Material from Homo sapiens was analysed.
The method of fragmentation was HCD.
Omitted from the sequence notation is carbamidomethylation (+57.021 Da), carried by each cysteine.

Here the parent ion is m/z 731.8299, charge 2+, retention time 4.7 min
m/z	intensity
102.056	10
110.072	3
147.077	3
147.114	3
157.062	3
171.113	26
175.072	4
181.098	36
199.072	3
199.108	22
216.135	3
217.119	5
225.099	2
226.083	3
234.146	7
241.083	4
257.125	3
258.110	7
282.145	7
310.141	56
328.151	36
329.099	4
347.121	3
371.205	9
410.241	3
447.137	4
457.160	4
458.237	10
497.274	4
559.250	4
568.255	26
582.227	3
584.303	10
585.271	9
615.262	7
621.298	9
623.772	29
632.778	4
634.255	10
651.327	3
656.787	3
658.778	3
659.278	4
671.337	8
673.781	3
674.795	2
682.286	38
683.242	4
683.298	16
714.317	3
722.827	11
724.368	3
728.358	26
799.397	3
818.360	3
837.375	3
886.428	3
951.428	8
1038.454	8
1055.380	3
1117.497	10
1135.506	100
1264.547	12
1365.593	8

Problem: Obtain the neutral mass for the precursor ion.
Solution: Taking the proton mass 1.00728 off the m/z and then multiplying by 2 gives 1461.645 Da.

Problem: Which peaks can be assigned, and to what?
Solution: {"y(1)": 147.114, "y(2)": 234.146, "y(3)": 371.205, "y(4)": 458.237, "y(5)": 621.298, "y(7)": 837.375, "y(8)": 951.428, "y(9)": 1038.454, "y(10)": 1135.506, "y(10)²⁺": 568.255, "y(11)": 1264.547, "y(11)²⁺": 632.778, "y(12)": 1365.593, "y(12)²⁺": 683.298, "b(2)": 199.108, "b(3)": 328.151, "b(11)²⁺": 615.262, "b(12)²⁺": 658.778, "y(2)-H2O": 216.135, "y(2)-NH3": 217.119, "y(10)-H2O": 1117.497, "y(10)-H2O²⁺": 559.250, "y(11)-H2O²⁺": 623.772, "y(12)-NH3²⁺": 674.795, "b(2)-H2O": 181.098, "b(3)-H2O": 310.141, "a(2)": 171.113, "prec-H2O²⁺": 722.827, "internal SH": 225.099, "imm. E": 102.056, "imm. H": 110.072, "b(12)²⁺ iso1": 659.278}

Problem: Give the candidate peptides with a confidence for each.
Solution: PTEPSNSEYSHSK [0.99]